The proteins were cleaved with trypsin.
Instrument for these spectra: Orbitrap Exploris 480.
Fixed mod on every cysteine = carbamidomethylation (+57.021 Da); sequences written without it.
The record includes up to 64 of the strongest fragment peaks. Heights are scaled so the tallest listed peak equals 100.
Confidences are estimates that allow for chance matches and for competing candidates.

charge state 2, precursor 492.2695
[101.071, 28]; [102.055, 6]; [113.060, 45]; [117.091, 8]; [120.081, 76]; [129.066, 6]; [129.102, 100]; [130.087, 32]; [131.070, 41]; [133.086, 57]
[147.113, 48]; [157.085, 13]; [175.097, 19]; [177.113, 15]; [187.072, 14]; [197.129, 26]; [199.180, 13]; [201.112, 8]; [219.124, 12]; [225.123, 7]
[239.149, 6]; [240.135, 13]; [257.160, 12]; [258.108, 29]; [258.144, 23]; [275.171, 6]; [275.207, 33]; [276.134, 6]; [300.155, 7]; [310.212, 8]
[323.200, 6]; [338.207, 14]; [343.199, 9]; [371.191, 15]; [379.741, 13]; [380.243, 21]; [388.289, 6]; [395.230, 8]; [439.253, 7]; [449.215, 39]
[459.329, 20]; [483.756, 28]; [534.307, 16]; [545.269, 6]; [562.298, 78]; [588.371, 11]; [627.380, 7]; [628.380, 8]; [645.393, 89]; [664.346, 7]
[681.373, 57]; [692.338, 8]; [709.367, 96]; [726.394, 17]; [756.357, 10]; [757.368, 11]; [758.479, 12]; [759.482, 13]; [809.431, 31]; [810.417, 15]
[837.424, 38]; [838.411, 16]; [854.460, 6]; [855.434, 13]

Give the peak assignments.
101.071 Imm-Q | 102.055 Imm-E | 120.081 Imm-F | 129.102 y1-H2O | 130.087 y1-NH3 | 147.113 y1 | 257.160 y2-H2O | 258.144 y2-NH3 | 275.171 y2 | 449.215 b3 | 483.756 prec-NH3++ | 534.307 a4 | 545.269 b4-NH3 | 562.298 b4 | 681.373 a5 | 692.338 b5-NH3 | 709.367 b5 | 809.431 a6 | 837.424 b6

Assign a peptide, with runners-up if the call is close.
RYELFQK (confidence 0.95)

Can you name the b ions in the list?
b3, b4, b5 and b6.

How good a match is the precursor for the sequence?
Expected m/z 492.2691; deviation +0.8 ppm.

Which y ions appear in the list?
y1 and y2.

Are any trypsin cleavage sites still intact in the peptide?
The count is 1, after R1.